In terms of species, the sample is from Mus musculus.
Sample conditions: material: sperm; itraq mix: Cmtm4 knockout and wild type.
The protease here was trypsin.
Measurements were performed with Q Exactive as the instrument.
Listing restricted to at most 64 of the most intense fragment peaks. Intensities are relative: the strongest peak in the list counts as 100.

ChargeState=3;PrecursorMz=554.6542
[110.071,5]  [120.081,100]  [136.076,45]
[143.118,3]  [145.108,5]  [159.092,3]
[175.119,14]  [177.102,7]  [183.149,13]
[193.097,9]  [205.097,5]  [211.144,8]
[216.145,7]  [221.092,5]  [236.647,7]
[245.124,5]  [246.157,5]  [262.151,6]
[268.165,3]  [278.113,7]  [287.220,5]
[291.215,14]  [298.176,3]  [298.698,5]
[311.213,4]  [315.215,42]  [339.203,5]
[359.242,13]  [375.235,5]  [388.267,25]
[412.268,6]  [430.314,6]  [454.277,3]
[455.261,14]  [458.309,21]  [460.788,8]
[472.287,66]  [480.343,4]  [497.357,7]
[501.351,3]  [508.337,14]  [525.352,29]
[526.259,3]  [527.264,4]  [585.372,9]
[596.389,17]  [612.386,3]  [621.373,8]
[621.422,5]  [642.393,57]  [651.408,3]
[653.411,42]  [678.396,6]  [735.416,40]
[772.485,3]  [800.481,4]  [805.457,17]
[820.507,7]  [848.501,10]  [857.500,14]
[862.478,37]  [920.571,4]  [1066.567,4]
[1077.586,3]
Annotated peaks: 120.081: imm F, 136.076: imm Y, 145.108: cleaved tag, 175.119: y1, 177.102: internal-GF-28, 183.149: internal-PL-28, 193.097: internal-GY-28, 205.097: internal-GF, 211.144: internal-PL, 216.145: b1, 221.092: internal-GY, 236.647: y4^2, 245.124: y2-17, 262.151: y2, 268.165: internal-GLP, 278.113: internal-GYG, 287.220: a2, 298.176: internal-PIS, 315.215: b2, 339.203: internal-PLAG, 375.235: y3, 412.268: b3, 454.277: y4-18, 455.261: y4-17, 472.287: y4, 497.357: a4, 525.352: b4, 585.372: y5, 596.389: b5, 642.393: y6, 653.411: b6, 772.485: a7, 800.481: b7, 805.457: y7, 857.500: b8, 862.478: y8, 1066.567: y10, 1077.586: b10
Likeliest peptide: [+144.1021]-AVPLAGFGYGLPISR - 0.99
Formula: C76[13C]3H124N19[15N]O19 | Calculated mass: 1660.9423 Da | Precursor error: -0.9 ppm | Explained intensity: 74% | Backbone bonds with an ion: 14 of 14 | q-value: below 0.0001 | Taxon: Mus musculus | Residues whose order the peaks leave open: none